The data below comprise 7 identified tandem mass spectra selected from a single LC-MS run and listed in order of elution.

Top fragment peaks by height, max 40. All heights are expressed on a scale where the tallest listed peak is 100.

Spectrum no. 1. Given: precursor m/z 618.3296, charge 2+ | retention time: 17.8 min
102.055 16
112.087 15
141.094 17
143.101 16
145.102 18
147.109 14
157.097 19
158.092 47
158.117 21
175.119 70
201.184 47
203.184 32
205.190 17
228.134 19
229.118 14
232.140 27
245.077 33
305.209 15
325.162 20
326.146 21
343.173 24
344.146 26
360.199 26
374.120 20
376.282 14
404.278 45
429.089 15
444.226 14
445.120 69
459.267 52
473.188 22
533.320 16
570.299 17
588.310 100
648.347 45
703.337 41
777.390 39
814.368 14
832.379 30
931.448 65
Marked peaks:
102.055  imm. E
112.087  imm. R-NH3
158.092  y1-NH3+
175.119  y1+
228.134  internal-VQ
229.118  internal-EV
232.140  y2+
245.077  internal-ED
305.209  whole tag
343.173  y3-NH3+
344.146  internal-DEV
360.199  y3+
374.120  internal-EDE
376.282  a1+
404.278  b1+
459.267  y4+
473.188  internal-EDEV
533.320  b2+
570.299  y5-H2O+
588.310  y5+
648.347  b3+
703.337  y6+
777.390  b4+
814.368  y7-H2O+
832.379  y7+
Top candidate: [iTRAQ8plex]-VEDEVQGR - 0.99

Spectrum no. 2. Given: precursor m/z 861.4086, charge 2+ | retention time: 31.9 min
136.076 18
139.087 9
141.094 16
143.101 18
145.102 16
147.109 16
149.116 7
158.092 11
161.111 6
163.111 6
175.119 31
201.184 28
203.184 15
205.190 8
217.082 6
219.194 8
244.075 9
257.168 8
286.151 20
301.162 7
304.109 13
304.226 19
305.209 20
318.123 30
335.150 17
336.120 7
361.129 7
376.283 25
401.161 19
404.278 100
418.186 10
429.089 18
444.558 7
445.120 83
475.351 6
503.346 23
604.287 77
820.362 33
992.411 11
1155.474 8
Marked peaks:
136.076  imm. Y
158.092  y1-NH3+
175.119  y1+
304.109  internal-TDS
305.209  whole tag
318.123  y2-NH3+
335.150  y2+
336.120  internal-YGD
376.283  a1+
404.278  b1+
418.186  y3-CH4SO+
475.351  a2+
503.346  b2+
604.287  y5-CH4SO+
820.362  y7-CH4SO+
992.411  y9-CH4SO+
1155.474  y10-CH4SO+
Top candidate: [iTRAQ8plex]-VVYGDTDSVM[Oxidation]C[Carbamidomethyl]R - 0.90

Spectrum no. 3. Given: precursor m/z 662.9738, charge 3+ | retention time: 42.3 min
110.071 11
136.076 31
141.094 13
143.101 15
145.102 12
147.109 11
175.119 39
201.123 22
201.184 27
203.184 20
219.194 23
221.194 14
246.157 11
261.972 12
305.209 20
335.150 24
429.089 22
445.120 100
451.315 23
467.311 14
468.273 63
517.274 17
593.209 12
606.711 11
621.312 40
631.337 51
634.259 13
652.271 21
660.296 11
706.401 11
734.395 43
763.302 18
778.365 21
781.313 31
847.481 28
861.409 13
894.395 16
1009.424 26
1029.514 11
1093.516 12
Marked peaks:
136.076  imm. Y
175.119  y1+
201.123  internal-TV
305.209  whole tag
335.150  y2+
468.273  b1+
631.337  b2+
634.259  y5-H2O+
652.271  y5+
763.302  y6-H2O+
778.365  b3+
781.313  y6+
861.409  b4-H2O+
894.395  y7+
1009.424  y8+
1029.514  b6-CH4SO+
1093.516  b6+
Top candidate: [iTRAQ8plex]-YYM[Oxidation]TVDIESTEC[Carbamidomethyl]R - 0.99

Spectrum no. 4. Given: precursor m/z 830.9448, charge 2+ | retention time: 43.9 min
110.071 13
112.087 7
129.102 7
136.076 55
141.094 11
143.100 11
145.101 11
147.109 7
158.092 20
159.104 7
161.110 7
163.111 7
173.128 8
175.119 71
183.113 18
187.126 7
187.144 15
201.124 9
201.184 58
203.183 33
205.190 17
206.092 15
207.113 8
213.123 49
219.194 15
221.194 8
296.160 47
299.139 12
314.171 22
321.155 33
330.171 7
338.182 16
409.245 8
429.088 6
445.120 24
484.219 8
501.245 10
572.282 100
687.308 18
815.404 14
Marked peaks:
112.087  imm. R-NH3
136.076  imm. Y
158.092  y1-NH3+
173.128  internal-VT-CO
175.119  y1+
183.113  internal-VT-H2O
201.124  internal-VT
213.123  b2+
296.160  b3-H2O+
314.171  b3+
321.155  y2-NH3+
330.171  internal-TLD
338.182  y2+
409.245  b4-H2O+
484.219  y3-NH3+
501.245  y3+
572.282  y4+
687.308  y5+
Top candidate: [Acetyl]-AVTLDK[iTRAQ8plex]DAYYR - 0.98

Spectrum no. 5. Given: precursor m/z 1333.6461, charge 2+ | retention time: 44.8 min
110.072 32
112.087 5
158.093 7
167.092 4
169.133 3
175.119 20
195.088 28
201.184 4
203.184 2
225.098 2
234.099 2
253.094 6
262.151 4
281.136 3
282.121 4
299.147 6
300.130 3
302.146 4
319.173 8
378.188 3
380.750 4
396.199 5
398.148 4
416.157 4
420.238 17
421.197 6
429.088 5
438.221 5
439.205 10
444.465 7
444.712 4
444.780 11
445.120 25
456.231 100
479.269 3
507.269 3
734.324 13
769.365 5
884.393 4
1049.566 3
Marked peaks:
110.072  imm. H
112.087  imm. R-NH3
158.093  y1-NH3+
167.092  internal-HG-CO
175.119  y1+
195.088  internal-HG
225.098  internal-DH-CO
253.094  internal-DH
262.151  y2+
282.121  internal-HGS
302.146  y3-NH3+
319.173  y3+
416.157  internal-YDH
420.238  b1+
438.221  y4-H2O+
439.205  y4-NH3+
456.231  y4+
507.269  b2+
734.324  y6+
769.365  b4+
884.393  b5+
Top candidate: [iTRAQ8plex]-DSFDDRGPSLNPVLDYDHGSR - 0.90

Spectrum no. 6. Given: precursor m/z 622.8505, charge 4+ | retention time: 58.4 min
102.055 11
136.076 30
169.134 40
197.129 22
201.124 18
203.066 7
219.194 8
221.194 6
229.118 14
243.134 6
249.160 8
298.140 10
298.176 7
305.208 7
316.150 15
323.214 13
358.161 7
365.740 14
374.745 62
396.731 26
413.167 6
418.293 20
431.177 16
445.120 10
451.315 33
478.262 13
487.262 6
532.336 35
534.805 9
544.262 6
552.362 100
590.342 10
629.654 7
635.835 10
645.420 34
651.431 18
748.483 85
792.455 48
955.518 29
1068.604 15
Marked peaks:
102.055  imm. E
136.076  imm. Y
169.134  internal-PV-CO
197.129  internal-PV
201.124  internal-SI
203.066  internal-DS
229.118  internal-ID
243.134  internal-LE
298.140  internal-IDS-H2O
298.176  internal-PVT
305.208  whole tag
316.150  internal-IDS
358.161  internal-DLE
365.740  y4-H2O++
374.745  y4++
418.293  b1+
431.177  internal-DSID
451.315  y1+
532.336  b2+
552.362  y2+
645.420  b3+
651.431  y3+
748.483  y4+
792.455  b4+
955.518  b5+
1068.604  b6+
Top candidate: [iTRAQ8plex]-LNLM[Oxidation]YIDSIDLEPVTK[iTRAQ8plex] - 0.99

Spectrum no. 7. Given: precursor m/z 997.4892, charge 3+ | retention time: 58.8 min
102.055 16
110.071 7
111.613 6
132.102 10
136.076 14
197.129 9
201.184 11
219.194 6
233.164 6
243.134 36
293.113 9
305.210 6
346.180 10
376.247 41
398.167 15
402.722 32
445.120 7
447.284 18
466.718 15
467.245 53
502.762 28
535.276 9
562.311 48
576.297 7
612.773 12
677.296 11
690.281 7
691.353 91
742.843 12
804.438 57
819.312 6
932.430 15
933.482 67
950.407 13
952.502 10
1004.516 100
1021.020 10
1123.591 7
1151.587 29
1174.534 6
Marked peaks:
102.055  imm. E
110.071  imm. H
132.102  y1+
136.076  imm. Y
243.134  y2-H2O+
293.113  internal-YE
305.210  whole tag
376.247  b1+
398.167  internal-PAGGD
447.284  b2+
535.276  internal-PGSRH
562.311  b3+
691.353  b4+
742.843  y14++
804.438  b5+
933.482  b6+
950.407  y9+
952.502  b17++
1004.516  b7+
1021.020  b18++
1123.591  a8+
1151.587  b8+
Top candidate: [iTRAQ8plex]-AADELEAFLGGGAPGSRHPAGGDYEEL - 0.90

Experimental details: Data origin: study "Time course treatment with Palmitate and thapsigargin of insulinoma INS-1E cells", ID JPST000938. The sample was obtained from Rattus rattus. Rat INS-1E insulinoma cells were treated with palmitate or thapsigargin over a time course (0, 4, 16, 24 h) in biological duplicate, each set labelled with iTRAQ 8-plex. The study maps the beta-cell proteome response to lipotoxicity and ER stress. Experimental condition: material: INS-1E insulinoma cells; strain: INS-1E. Cleavage enzyme: trypsin. Fragment spectra were generated by HCD and measured on LTQ Orbitrap Velos.